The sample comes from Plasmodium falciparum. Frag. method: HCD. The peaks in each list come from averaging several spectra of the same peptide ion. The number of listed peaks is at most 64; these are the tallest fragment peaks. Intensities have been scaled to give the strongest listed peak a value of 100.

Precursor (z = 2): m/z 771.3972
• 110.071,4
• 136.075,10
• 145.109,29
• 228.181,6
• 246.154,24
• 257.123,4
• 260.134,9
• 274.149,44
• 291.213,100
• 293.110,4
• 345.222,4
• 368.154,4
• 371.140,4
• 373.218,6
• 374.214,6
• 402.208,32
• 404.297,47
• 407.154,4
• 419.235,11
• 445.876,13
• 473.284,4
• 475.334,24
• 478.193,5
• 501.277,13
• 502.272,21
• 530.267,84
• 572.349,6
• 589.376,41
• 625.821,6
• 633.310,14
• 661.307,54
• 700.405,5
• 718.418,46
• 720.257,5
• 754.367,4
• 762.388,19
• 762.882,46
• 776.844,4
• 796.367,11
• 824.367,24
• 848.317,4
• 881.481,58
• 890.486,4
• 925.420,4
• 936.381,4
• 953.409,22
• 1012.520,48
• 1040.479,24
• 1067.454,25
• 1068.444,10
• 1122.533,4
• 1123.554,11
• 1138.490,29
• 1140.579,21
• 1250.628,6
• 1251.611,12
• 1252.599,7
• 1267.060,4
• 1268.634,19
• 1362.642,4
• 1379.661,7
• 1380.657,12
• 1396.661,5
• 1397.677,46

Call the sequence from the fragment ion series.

The 2+ precursor at m/z 771.3972 corresponds to a neutral mass of 1540.780 Da.

y series, C-terminal residue first, counted from water plus a proton (19.018):
y1 291.213: +272.195 = K(+144.10)
y2 404.297: +113.084 = L/I
y3 475.334: +71.037 = A
y4 589.376: +114.042 = N
y5 718.418: +129.042 = E
y6 881.481: +163.063 = Y
y7 1012.520: +131.039 = M
y8 1140.579: +128.059 = Q
y9 1268.634: +128.055 = Q
Beyond the last y ion, up to the whole peptide (MH+): 273.15 = E with the terminal +144.10

b ladder, read from the N-terminal end, beginning with a proton (1.007):
b1 274.149: +273.142 = E with the terminal +144.10
b2 402.208: +128.059 = Q
b3 530.267: +128.059 = Q
b4 661.307: +131.040 = M
b5 824.367: +163.060 = Y
b6 953.409: +129.042 = E
b7 1067.454: +114.045 = N
b8 1138.490: +71.036 = A
Gap between the last b ion and the whole peptide (MH+, less water): 385.29 = a gap (could be K(+144.10) + L/I, in either order)

Assigned peptide [+144.1021]-EQQMYENALK[+144.1021], theoretical mass 1540.780 Da. The mass differences alone cannot distinguish L from I.

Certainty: 99%
Peaks accounted for: 136.075 imm Y, 145.109 whole tag, 246.154 a1, 257.123 internal QQ, 274.149 b1, 291.213 y1, 293.110 internal YE, 374.214 a2, 402.208 b2, 404.297 y2, 407.154 internal YEN, 475.334 y3, 478.193 internal YENA, 502.272 a3, 530.267 b3, 572.349 y4-NH3, 589.376 y4, 625.821 y9-H2O²⁺, 633.310 a4, 661.307 b4, 700.405 y5-H2O, 718.418 y5, 762.388 precursor-H2O²⁺, 762.882 precursor-NH3²⁺, 796.367 a5, 824.367 b5, 881.481 y6, 925.420 a6, 936.381 b6-NH3, 953.409 b6, 1012.520 y7, 1067.454 b7, 1068.444 b7 M+1, 1123.554 y8-NH3, 1138.490 b8, 1140.579 y8, 1250.628 y9-H2O, 1268.634 y9